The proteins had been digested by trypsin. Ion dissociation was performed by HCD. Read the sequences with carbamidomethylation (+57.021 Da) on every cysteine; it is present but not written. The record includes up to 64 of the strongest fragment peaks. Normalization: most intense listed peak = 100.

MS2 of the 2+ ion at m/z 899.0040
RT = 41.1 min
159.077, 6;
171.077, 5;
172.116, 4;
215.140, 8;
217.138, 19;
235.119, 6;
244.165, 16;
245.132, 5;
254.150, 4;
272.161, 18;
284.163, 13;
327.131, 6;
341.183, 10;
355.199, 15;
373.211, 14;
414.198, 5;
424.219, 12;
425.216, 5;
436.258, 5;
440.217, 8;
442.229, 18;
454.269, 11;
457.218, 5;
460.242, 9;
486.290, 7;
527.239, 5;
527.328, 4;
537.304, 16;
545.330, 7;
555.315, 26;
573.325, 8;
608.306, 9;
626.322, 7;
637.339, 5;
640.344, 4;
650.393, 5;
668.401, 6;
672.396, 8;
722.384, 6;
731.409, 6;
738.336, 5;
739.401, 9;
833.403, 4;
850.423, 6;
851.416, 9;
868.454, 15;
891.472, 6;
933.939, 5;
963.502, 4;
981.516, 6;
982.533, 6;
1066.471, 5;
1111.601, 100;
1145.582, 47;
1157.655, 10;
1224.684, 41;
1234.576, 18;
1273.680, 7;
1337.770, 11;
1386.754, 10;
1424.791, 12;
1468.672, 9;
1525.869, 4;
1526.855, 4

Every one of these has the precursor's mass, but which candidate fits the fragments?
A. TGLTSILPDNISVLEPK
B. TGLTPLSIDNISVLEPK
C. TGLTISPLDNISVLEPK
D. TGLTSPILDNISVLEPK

Answer A: TGLTSILPDNISVLEPK. Matched b and y fragment ions: 13 for A, 8 for B, 10 for C and 10 for D.

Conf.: 99%
Assigned peaks:
y2 244.165
y4 486.290
y6 672.396
y10 1111.601
y11 1224.684
y12 1337.770
y14 1525.869
b2 159.077
b3 272.161
b4 373.211
b5 460.242
b6 573.325
b14 1424.791
b3-H2O 254.150
b4-H2O 355.199
b5-H2O 442.229
b6-H2O 555.315
b7-H2O 668.401
a6 545.330
internal LT 215.140
internal PDN 327.131
internal LPDN 440.217